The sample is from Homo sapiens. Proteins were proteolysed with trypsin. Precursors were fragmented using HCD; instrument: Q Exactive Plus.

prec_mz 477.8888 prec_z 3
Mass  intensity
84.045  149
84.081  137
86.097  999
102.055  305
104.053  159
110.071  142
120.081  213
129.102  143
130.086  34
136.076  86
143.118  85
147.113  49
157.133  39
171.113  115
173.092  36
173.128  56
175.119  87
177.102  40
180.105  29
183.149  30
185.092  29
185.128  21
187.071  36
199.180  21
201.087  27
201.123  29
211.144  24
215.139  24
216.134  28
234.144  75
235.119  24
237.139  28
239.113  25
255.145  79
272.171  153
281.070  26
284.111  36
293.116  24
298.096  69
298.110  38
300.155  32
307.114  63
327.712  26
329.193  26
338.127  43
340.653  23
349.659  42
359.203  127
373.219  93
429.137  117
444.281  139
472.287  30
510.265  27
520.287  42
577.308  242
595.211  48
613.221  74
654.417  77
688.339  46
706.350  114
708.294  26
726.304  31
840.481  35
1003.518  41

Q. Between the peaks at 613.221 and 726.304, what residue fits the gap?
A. Here the gap is 113.083, a match for leucine or isoleucine (L/I) with its residue mass of 113.084.

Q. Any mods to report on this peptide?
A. The answer is yes: carbamidomethylation on C2.

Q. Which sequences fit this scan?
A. MC[+57.0215]HPSIEGFTPR
ID confidence: 99%
Other contenders: none close

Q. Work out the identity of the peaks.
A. [(175.119, "y1+"), (272.171, "y2+"), (373.219, "y3+"), (520.287, "y4+"), (577.308, "y5+"), (706.350, "y6+"), (1003.518, "y9+"), (429.137, "b3+"), (613.221, "b5+"), (307.114, "b5++"), (726.304, "b6+"), (255.145, "y2-NH3+"), (688.339, "y6-H2O+"), (595.211, "b5-H2O+"), (298.110, "b5-H2O++"), (708.294, "b6-H2O+"), (173.128, "internal-SI-CO"), (185.092, "internal-PS"), (187.071, "internal-EG"), (201.123, "internal-SI"), (235.119, "internal-HP"), (298.096, "internal-C[+57.0215]H"), (84.045, "immonium E-H2O"), (86.097, "immonium L/I"), (102.055, "immonium E"), (104.053, "immonium M"), (110.071, "immonium H"), (120.081, "immonium F")]
Likely co-fragmented peptide: LGEPIPISK/2 at m/z 477.29, with y1+ 147.113, b2+ 171.113, y2+ 234.144, b3+ 300.155, y4+ 444.281, y6+ 654.417, y8+ 840.481